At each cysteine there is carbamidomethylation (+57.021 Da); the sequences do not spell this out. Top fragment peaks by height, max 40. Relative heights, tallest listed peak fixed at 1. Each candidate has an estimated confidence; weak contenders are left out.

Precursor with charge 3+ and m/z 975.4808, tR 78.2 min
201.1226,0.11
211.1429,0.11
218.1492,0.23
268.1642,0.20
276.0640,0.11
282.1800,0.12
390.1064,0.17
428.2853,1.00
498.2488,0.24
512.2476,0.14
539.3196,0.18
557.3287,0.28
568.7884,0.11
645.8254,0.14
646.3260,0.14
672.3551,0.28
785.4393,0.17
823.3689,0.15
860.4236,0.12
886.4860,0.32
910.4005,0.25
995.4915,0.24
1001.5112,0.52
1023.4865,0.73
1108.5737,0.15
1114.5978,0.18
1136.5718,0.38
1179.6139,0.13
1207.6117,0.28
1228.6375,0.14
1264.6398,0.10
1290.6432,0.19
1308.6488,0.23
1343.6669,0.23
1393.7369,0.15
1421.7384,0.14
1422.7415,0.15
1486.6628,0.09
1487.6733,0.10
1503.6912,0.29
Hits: {"YPNRYESIIATLCDNLDTLDEPLAK": "99%"}
Formula: C128H202N32O44S
Calculated mass: 2923.4273 Da
Mass error: -2.3 ppm
Bond coverage: 17 of 24
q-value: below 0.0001
Source protein: Beta-adaptin appendage C-terminal subdomain domain-containing protein (PtAP1/2beta, B7S4C6)
Taxon: Phaeodactylum tricornutum
Observed mass: 2923.421 Da
Ion assignments: 218.15 -> y2 | 428.29 -> y4 | 557.33 -> y5 | 672.36 -> y6 | 785.44 -> y7 | 886.49 -> y8 | 1001.51 -> y9 | 1114.60 -> y10 | 1228.64 -> y11 | 1343.67 -> y12 | 1503.69 -> y13 | 823.37 -> b6 | 910.40 -> b7 | 1023.49 -> b8 | 512.25 -> b8++ | 1136.57 -> b9 | 568.79 -> b9++ | 1207.61 -> b10 | 1308.65 -> b11 | 1421.74 -> b12 | 201.12 -> y2-NH3 | 539.32 -> y5-H2O | 1486.66 -> y13-NH3 | 1290.64 -> b11-H2O | 645.83 -> b11-H2O++ | 995.49 -> a8 | 1108.57 -> a9 | 1179.61 -> a10 | 1393.74 -> a12 | 211.14 -> internal PL | 276.06 -> internal CD | 282.18 -> internal PLA | 390.11 -> internal CDN | 646.33 -> b11-H2O++ isotope | 1422.74 -> b12 isotope | 1487.67 -> y13-NH3 isotope

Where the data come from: Derived from Phaeodactylum tricornutum. The digesting enzyme was trypsin. Spectrometer: Q Exactive Plus.